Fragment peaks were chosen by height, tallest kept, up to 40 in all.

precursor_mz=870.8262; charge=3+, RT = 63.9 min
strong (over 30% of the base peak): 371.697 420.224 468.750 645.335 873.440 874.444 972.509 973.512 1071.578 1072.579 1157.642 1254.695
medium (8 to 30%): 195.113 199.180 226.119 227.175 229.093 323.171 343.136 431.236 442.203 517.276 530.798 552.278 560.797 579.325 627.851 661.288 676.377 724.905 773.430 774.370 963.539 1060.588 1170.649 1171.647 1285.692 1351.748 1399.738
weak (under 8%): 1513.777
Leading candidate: LIPPPQPQPPPPPPPPPPQQQPIR
Confidence: high
Alternatives: none
Modifications: none | Error: +3.3 ppm | From protein: RNA-binding protein 33 (Rbm33, Q9CXK9) | Location: 360-383 | Precursor neutral mass: 2609.457 Da | Order not fixed by the main ion series: P3-P10, P17-R24
Interpreted peaks: 963.539: y8+; 1060.588: y9+; 530.798: y9++; 1157.642: y10+; 579.325: y10++; 1254.695: y11+; 627.851: y11++; 1351.748: y12+; 676.377: y12++; 724.905: y13++; 773.430: y14++; 227.175: b2+; 199.180: a2+; 323.171: internal PPQ; 420.224: internal PPPQ; 517.276: internal PPPQP; 645.335: internal PPPQPQ

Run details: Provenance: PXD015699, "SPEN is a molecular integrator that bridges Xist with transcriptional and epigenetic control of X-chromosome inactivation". This sample is of Mus musculus origin. Recorded for this sample: material: nuclear extract; extract: GFP-trap immunoprecipitate. Digestion protease: trypsin. Instrument: Q Exactive HF-X, HCD.